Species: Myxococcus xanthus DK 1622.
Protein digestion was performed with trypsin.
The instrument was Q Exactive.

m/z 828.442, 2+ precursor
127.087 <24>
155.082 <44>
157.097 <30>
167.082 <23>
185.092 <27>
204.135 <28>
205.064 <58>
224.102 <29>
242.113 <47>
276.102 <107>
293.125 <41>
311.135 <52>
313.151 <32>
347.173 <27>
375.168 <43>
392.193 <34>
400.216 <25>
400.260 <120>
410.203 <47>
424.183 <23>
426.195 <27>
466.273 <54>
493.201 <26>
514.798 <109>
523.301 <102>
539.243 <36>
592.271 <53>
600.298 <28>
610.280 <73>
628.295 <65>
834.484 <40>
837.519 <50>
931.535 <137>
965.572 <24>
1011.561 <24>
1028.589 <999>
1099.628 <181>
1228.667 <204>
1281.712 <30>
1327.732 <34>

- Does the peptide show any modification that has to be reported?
  No, none to report.

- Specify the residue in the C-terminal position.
  Arginine [R].

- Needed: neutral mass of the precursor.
  Evaluating 2 × (m/z − 1.00728) gives 1654.869 Da.

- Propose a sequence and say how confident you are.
  GPSSVEAPPPLTPPGPR
Confidence: 99%

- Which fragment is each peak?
  523.301 y5, 834.484 y8 +PLT, 931.535 y9 +P, 466.273 y9^2, 1028.589 y10 +P, 514.798 y10^2, 1099.628 y11 +A, 1228.667 y12 +E, 1327.732 y13 +V, 155.082 b2 +GP, 242.113 b3 +S, 628.295 b7, 1011.561 y10-NH3, 224.102 b3-H2O, 311.135 b4-H2O, 410.203 b5-H2O, 539.243 b6-H2O, 610.280 b7-H2O, 127.087 a2, 600.298 a7, 157.097 int PS-CO, 167.082 int PS-H2O, 185.092 int PS
Probably mixed in: GM(+15.99)AVTNTGAPIQVPVGK, charge 2, m/z 828.44; its peaks: 204.135 y2, 205.064 b2, 276.102 b3, 375.168 b4, 837.519 y8, 965.572 y10, 1281.712 y13